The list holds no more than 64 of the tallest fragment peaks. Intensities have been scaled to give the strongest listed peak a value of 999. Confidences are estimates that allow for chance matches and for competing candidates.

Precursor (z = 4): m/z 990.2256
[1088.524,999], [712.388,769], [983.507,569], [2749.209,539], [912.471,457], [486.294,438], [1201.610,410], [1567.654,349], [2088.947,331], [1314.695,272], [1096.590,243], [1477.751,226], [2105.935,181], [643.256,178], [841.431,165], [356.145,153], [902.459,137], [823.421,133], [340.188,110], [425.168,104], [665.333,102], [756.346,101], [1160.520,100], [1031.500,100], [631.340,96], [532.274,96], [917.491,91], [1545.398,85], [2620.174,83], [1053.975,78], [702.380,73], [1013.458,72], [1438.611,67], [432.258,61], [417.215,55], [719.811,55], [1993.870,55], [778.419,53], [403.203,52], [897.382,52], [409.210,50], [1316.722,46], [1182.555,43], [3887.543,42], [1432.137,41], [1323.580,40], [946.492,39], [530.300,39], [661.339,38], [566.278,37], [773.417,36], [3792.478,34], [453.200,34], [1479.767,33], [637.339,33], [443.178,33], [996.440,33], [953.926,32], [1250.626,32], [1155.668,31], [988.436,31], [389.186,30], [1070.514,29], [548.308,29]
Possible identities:
1. KDDTHTESVFYDEPEISLPEESAEILAAEPEPEIK (prob. 0.99)
Mods: none; Elemental formula: C174H265N39O66; Calculated monoisotopic mass: 3956.8579 Da; Cleavages seen: 17 of 34; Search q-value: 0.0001; Order not shown by the fragments: K1-V9, P14-E15, P19-A23, P30-E31, P32-K35
Peaks accounted for: internal PEI (340.188); internal EPE (356.145); b4-NH3 (443.178); internal EPEP (453.200); y4 (486.294); internal PEESAE (643.256); y6 (712.388); b12(2+) (719.811); y7-H2O (823.421); y7 (841.431); b15(2+) (897.382); y8 (912.471); b16(2+) (953.926); y9 (983.507); b17-H2O(2+) (988.436); b9-NH3 (996.440); b9 (1013.458); b18(2+) (1053.975); y10 (1096.590); b10 (1160.520); b11 (1323.580); b12 (1438.611); y14-NH3 (1479.767); b13 (1567.654); b17 (1993.870); b18-H2O (2088.947); b23 (2620.174); b24 (2749.209)
Likely also present: MVSALYLIGEEAAVNEAAK/2 at m/z 990.01, with b4 (389.186); y5 (532.274); y6 (631.340); b6 (665.333); y7 (702.380); y8 (773.417); b7 (778.419); y9 (902.459); y10 (1031.500); y11 (1088.524); y12 (1201.610); y13 (1314.695); y14 (1477.751)

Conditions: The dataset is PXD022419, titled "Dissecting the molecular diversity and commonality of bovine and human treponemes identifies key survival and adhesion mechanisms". Conditions of this sample: organism: Treponema phagedenis; material: cell pellet. Proteins were digested with trypsin. MS instrument: Q Exactive.